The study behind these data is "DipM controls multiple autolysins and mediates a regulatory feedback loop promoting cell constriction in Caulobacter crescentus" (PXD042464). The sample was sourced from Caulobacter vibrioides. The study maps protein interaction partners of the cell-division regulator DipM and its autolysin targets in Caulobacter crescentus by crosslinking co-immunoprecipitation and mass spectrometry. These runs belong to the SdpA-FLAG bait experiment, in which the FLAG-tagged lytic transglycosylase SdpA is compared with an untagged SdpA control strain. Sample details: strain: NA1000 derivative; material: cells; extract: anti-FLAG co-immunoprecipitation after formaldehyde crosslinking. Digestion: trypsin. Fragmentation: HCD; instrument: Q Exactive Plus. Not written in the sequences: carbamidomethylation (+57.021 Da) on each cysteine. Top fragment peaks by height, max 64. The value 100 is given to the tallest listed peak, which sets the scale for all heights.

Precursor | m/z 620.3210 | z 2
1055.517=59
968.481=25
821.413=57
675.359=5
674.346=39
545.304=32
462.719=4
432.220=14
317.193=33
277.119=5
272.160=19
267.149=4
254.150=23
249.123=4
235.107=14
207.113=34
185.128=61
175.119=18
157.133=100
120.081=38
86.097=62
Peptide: ALSFFELDAAR (99%)
Modifications: none | Calculated mass: 1238.6295 Da | Mass error: -1.7 ppm | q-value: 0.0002 | Protein: Soluble lytic murein transglycosylase SdpA (sdpA, A0A0H3C7P1) | Organism: Caulobacter vibrioides | Precursor neutral mass: 1238.627 Da | Peptide ends: one end was not made by the enzyme | Order taken from the database: A1-L2
Identified fragments: 86.097: immonium L/I | 120.081: immonium F | 157.133: a2 | 175.119: y1 | 185.128: b2 | 207.113: int. SF-28 | 235.107: int. SF | 249.123: int. FE-28 | 254.150: b3-18 | 272.160: b3 | 277.119: int. FE | 317.193: y3 | 432.220: y4 | 545.304: y5 | 674.346: y6 | 821.413: y7 | 968.481: y8 | 1055.517: y9